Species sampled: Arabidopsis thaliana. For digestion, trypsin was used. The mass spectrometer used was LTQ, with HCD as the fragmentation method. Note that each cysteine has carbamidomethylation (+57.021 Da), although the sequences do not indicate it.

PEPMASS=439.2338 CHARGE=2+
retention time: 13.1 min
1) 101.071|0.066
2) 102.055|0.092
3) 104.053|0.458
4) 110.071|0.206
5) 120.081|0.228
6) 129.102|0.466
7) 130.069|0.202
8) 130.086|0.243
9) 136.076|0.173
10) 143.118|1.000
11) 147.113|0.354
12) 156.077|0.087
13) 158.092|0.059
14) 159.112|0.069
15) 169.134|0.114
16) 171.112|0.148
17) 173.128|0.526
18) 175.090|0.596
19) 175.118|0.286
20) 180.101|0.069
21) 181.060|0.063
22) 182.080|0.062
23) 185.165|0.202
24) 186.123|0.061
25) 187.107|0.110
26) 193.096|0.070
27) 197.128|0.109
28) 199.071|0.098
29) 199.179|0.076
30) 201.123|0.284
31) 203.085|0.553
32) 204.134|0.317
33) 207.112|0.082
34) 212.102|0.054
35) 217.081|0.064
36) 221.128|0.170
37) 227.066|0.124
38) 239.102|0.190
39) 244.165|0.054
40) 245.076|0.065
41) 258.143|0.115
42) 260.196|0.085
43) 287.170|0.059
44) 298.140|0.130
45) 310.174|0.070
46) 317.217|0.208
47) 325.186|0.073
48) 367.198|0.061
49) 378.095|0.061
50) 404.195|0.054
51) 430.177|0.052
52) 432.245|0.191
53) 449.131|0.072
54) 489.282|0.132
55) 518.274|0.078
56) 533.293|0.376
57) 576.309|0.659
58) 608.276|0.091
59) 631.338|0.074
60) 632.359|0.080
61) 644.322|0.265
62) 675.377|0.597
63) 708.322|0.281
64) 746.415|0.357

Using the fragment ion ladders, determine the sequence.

With m/z 439.2338 and charge 2+, the precursor has a neutral mass of 876.453 Da.

y series from the C-terminal end, starting value H2O + H+ (19.018):
y1 175.118: +156.100 = R
y ion 489.282: +314.164 = a gap that fits K + W (order open)
y ion 576.309: +87.027 = S
y ion 675.377: +99.068 = V
y ion 746.415: +71.038 = A
Subtracting the last y ion from MH+: 131.05 = M

Together the steps give MAVS[314.164 Da]R, with each open stretch written as its mass.

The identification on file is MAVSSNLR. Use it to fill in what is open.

SNL weighs 314.159, for the gap of 314.164.
Its calculated mass is 876.449 Da, and the precursor gives 876.453.

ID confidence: secure
Peak annotations: imm M at 104.05 | y1-NH3 at 158.09 | a2 at 175.09 | y1 at 175.12 | b2 at 203.09 | int AVS at 258.14 | y4 at 489.28 | y5 at 576.31 | y6 at 675.38 | y7 at 746.42